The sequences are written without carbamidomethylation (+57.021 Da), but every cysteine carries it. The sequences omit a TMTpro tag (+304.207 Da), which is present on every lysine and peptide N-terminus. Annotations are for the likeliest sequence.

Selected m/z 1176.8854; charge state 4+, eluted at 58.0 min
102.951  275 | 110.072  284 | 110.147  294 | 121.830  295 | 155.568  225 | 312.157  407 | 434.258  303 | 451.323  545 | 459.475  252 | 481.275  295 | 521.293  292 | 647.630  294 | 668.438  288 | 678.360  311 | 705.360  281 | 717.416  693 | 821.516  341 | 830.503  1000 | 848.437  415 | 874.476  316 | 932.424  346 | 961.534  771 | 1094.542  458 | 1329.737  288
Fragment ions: 110.072 -> immonium H | 312.157 -> internal-PDV | 434.258 -> b1+ | 451.323 -> y1+ | 521.293 -> b2+ | 717.416 -> b4+ | 821.516 -> y4+ | 830.503 -> b5+ | 961.534 -> b6+
Proposed peptide: ESPVLMSSADSIYLQTPLHMAIAYNHPDVVSVILEQK [60%]

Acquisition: Organism: Mus musculus. Experimental condition: material: medial prefrontal cortex. The peptides result from digestion with trypsin. Acquisition was done on Orbitrap Fusion Lumos.